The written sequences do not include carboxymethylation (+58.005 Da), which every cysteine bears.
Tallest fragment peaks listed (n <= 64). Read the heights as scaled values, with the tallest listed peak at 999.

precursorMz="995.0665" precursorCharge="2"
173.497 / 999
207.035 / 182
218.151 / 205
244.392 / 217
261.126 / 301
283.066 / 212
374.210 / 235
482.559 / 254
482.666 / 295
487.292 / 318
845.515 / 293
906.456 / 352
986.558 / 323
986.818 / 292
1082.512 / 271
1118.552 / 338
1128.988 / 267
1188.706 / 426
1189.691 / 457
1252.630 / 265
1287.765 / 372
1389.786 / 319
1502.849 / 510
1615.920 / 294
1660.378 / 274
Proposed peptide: YPLLNTVETLTAAGTLIAK
Match confidence: 90%
Competing matches: none close
Mods: none; Error: -0.5 ppm; Matched intensity: 40%; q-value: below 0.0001; From protein: Rho GTPase-activating protein 45 (Arhgap45, Q3TBD2); Location: 167-185; Residues the ladder does not order: Y1-P2, N5-T6, E8-L10, T11-I17, A18-K19
Identified fragments: y2 at 218.151, b2 at 261.126, b3 at 374.210, b4 at 487.292, y9 at 845.515, p-NH3^2+ at 986.558, y12 at 1188.706, y13 at 1287.765, y15 at 1502.849, y16 at 1615.920

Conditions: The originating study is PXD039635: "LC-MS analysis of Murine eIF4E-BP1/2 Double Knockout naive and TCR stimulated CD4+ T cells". The sample derives from Mus musculus. Sample details: material: CD4+ T cells. Digestion of the proteins employed trypsin. Measured on Orbitrap Fusion.